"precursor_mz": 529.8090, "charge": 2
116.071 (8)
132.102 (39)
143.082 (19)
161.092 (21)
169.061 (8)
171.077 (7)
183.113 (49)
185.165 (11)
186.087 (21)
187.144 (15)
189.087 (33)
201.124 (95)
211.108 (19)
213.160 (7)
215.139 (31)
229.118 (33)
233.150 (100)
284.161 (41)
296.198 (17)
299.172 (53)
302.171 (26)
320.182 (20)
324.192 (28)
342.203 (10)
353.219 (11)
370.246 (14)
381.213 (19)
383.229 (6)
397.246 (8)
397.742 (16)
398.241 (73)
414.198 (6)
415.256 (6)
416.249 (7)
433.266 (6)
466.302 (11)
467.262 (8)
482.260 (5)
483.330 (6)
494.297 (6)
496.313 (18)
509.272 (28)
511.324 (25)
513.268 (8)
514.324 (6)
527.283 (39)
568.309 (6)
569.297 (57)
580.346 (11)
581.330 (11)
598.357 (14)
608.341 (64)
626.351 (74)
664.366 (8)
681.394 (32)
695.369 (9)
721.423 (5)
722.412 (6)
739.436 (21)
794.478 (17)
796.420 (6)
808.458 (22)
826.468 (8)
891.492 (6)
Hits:
1) EVIGQVLSTL | 99%
Mods: none | Chemical formula: C47H83N11O16 | Calculated mass: 1057.6019 Da | Precursor mass error: +1.4 ppm | Cleavages seen: 7 of 9 | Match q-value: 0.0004 | Protein match: V-type proton ATPase subunit S1 (ATP6AP1, Q15904) | Position in protein: 201-210 | Precursor neutral mass: 1057.603 Da | Order not shown by the fragments: E1-V2, G4-Q5
Identified fragments:
132.102 y1
233.150 y2
320.182 y3
433.266 y4
229.118 b2
342.203 b3
527.283 b5
626.351 b6
739.436 b7
826.468 b8
215.139 y2-H2O
302.171 y3-H2O
415.256 y4-H2O
514.324 y5-H2O
211.108 b2-H2O
324.192 b3-H2O
381.213 b4-H2O
509.272 b5-H2O
608.341 b6-H2O
721.423 b7-H2O
722.412 b7-NH3
808.458 b8-H2O
201.124 a2
598.357 a6
161.092 int ST-CO
171.077 int ST-H2O
185.165 int VI-CO
186.087 int GQ
189.087 int ST
213.160 int VI
299.172 int IGQ
398.241 int VIGQ

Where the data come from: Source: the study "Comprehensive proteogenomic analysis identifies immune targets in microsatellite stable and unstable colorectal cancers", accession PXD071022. The sample was sourced from Homo sapiens. No digest: the peptides were measured without adding a protease. Mass spectrometer: Orbitrap Ascend.